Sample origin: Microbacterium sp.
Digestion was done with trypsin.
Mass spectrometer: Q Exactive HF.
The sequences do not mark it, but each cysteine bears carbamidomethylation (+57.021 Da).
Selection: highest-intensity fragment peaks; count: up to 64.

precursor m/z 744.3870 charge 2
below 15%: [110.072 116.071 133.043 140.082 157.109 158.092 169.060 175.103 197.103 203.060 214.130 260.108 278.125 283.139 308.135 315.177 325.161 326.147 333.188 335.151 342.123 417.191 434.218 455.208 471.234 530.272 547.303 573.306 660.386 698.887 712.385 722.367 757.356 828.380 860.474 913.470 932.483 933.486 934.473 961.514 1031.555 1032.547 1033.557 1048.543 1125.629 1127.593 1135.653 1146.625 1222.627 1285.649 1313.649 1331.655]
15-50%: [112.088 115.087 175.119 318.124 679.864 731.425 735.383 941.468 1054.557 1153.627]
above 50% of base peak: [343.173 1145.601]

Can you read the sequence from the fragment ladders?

From precursor m/z 744.3870 and charge 2+, the neutral mass comes to 1486.759 Da.

y series (read from the C-terminus; start 19.018, water plus a proton):
y1 175.119: +156.101 = R
y2 335.151: +160.032 = C(+57.02)
y3 434.218: +99.067 = V
y4 547.303: +113.085 = L/I
y5 660.386: +113.083 = L/I
y6 731.425: +71.039 = A
y7 860.474: +129.049 = E
y8 961.514: +101.040 = T
y9 1048.543: +87.029 = S
y10 1145.601: +97.058 = P
MH+ - last y ion: 342.17 = tentatively R + W, order unknown

b ladder, starting at 1.007 for a proton, read from the N-terminus:
b? 343.173: +342.166 = tentatively R + W, order unknown
b? 757.356: +414.183 = a gap, left open
b? 828.380: +71.024 = A
b? 941.468: +113.088 = L/I
b? 1054.557: +113.089 = L/I
b? 1153.627: +99.070 = V
b? 1313.649: +160.022 = C(+57.02)
Last b -> MH+ - H2O (whole peptide): 156.11 = R

Partial sequence: <342.166>PSTEALLVCR. I and L are not distinguished.

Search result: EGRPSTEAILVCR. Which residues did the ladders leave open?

The gap of 342.166 is EGR, calculated 342.165.
The whole peptide comes to 1486.756 Da, against 1486.759 measured.

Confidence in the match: near certain
Annotated peaks: immonium R-NH3 at 112.088, immonium C(cam) at 133.043, y1-H2O at 157.109, y1-NH3 at 158.092, b2-H2O at 169.060, y1 at 175.119, int GR at 214.130, int VC at 260.108, a3 at 315.177, y2-NH3 at 318.124, b3-H2O at 325.161, b3-NH3 at 326.147, y2 at 335.151, b3 at 343.173, y3-NH3 at 417.191, y3 at 434.218, b9²⁺ at 471.234, y4-NH3 at 530.272, y4 at 547.303, y10²⁺ at 573.306, y5 at 660.386, y12²⁺ at 679.864, y6 at 731.425, p-H2O²⁺ at 735.383, b7 at 757.356, b8 at 828.380, y7 at 860.474, a9 at 913.470, b9 at 941.468, y8 at 961.514, y9 at 1048.543, b10 at 1054.557, a11 at 1125.629, y10-H2O at 1127.593, y10 at 1145.601, b11 at 1153.627, b12 at 1313.649
Likely also present: M(ox)GHLVASNIVDASR, 2+, precursor 743.38. Ions: y3 at 333.188, b3 at 342.123, b4 at 455.208, y9 at 932.483, y10 at 1031.555